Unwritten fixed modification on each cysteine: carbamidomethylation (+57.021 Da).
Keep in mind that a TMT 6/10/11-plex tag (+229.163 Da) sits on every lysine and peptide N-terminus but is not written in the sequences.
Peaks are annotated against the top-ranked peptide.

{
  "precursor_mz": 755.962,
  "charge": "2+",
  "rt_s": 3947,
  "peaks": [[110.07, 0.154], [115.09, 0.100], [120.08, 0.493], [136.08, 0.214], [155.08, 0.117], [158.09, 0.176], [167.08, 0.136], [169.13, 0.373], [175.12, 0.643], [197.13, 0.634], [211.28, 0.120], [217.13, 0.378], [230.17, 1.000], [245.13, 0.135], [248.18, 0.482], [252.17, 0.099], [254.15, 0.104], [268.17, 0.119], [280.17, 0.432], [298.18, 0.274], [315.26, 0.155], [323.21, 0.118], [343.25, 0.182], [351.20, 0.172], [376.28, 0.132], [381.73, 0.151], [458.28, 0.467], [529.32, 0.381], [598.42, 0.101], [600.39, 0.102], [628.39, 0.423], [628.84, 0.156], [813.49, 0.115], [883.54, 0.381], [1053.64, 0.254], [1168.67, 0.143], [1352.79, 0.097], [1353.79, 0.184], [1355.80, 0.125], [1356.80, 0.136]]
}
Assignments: 158.09: y1-NH3 | 175.12: y1 | 230.17: tag ion | 268.17: int(AVP) | 315.26: a1 | 343.25: b1 | 458.28: b2 | 529.32: b3 | 600.39: a4 | 628.39: b4 | 883.54: y8 | 1053.64: y10 | 1168.67: y11
ID: LDAVPVATVQLR, fairly confident, 90%
Calculated mass: 1509.9082 Da
Cleavages seen: 5 of 11
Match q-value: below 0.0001
Observed mass: 1509.909 Da
Order not fixed by the main ion series: P5-L11

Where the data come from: Material from Synechococcus elongatus PCC 7942 = FACHB-805 was analysed. Proteomic analysis of a Synechococcus elongatus PCC 7942 strain engineered for inducible sucrose secretion, to see how sucrose export changes the proteome. Samples were TMT-labelled and pooled, so the single run holds several conditions mixed together. Sample details: strain: PCC 7942. The enzyme used for digestion was trypsin. These spectra were measured on Q Exactive HF.